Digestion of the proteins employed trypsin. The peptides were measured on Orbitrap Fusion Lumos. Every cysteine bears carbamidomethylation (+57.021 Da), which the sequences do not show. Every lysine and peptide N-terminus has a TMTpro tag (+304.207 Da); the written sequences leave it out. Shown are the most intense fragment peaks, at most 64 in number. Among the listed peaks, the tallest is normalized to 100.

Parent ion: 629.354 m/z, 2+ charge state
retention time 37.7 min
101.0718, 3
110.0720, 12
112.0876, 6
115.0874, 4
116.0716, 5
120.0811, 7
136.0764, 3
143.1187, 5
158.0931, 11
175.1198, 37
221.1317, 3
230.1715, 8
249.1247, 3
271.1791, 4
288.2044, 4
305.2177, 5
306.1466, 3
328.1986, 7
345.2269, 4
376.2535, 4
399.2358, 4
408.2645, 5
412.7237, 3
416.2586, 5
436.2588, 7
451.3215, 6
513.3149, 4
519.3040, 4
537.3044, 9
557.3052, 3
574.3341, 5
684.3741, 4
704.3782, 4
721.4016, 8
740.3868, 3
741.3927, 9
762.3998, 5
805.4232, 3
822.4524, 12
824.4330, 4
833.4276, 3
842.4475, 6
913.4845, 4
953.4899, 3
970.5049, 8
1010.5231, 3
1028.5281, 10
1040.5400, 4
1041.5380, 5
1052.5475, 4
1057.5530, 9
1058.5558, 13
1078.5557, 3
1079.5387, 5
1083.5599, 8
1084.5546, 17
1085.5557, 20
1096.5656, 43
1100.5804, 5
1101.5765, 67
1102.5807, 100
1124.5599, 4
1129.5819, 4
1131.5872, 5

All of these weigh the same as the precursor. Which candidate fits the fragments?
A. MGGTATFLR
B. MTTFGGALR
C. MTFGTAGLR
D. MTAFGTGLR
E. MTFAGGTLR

The answer is C.

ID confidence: 99%
Peak labels: 112.09 [imm. R-NH3], 120.08 [imm. F], 158.09 [y1-NH3], 175.12 [y1], 271.18 [y2-NH3], 288.20 [y2], 305.22 [whole tag], 306.15 [internal TFG], 328.20 [y3-NH3], 345.23 [y3], 399.24 [y4-NH3], 408.26 [a1], 416.26 [y4], 436.26 [b1], 537.30 [b2], 557.31 [y6-NH3], 574.33 [y6], 684.37 [b3], 704.38 [y7-NH3], 721.40 [y7], 741.39 [b4], 805.42 [y8-NH3], 822.45 [y8], 824.43 [b5-H2O], 842.45 [b5], 913.48 [b6], 970.50 [b7]